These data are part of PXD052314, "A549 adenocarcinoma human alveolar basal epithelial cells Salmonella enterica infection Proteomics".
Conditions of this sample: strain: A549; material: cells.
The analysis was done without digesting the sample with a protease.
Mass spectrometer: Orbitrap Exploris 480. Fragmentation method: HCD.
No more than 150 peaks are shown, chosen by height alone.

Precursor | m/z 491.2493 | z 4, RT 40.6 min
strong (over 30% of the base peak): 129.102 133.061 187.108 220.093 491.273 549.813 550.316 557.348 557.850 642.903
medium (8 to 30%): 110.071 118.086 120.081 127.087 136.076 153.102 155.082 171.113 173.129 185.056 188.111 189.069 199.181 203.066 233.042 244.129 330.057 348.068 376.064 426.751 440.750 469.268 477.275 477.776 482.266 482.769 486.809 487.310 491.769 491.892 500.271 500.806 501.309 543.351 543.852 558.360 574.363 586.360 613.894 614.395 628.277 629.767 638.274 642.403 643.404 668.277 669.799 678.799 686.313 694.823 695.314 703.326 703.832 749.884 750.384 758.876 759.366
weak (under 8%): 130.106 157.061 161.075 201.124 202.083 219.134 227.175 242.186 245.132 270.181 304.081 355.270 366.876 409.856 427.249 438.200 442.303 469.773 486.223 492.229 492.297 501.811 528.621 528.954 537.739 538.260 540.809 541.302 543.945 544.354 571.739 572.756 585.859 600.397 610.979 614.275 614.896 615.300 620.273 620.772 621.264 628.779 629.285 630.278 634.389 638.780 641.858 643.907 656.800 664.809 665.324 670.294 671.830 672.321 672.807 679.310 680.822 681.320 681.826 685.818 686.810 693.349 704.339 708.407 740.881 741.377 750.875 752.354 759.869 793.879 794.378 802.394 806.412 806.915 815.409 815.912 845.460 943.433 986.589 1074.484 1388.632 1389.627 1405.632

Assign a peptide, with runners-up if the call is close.
MGVNHEKYDNSLKIISN - near certain

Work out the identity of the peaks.
H immonium: 110.071
y1: 133.061
Y immonium: 136.076
a2: 161.075
b2: 189.069
y2-H2O: 202.083
y2-NH3: 203.066
y2: 220.093
internal LKI: 355.270
internal SLKI: 442.303
b9(2+): 537.739
b14(3+): 543.945
y5: 574.363
y16(3+): 610.979
b11-NH3(2+): 629.767
b11(2+): 638.274
b11(2+) 13C: 638.780
b6: 668.277
b12-H2O(2+): 685.818
b12-NH3(2+): 686.313
b12-NH3(2+) 13C: 686.810
b12(2+): 694.823
b13(2+): 758.876
b14-H2O(2+): 806.412
b14-H2O(2+) 13C: 806.915
b14(2+): 815.409
b14(2+) 13C: 815.912
b9: 1074.484
b12: 1388.632
b12 13C: 1389.627

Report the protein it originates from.
Glyceraldehyde-3-phosphate dehydrogenase (GAPDH, P04406, Homo sapiens), residues 133 to 149.

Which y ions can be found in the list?
y1, y2, y5 and y16.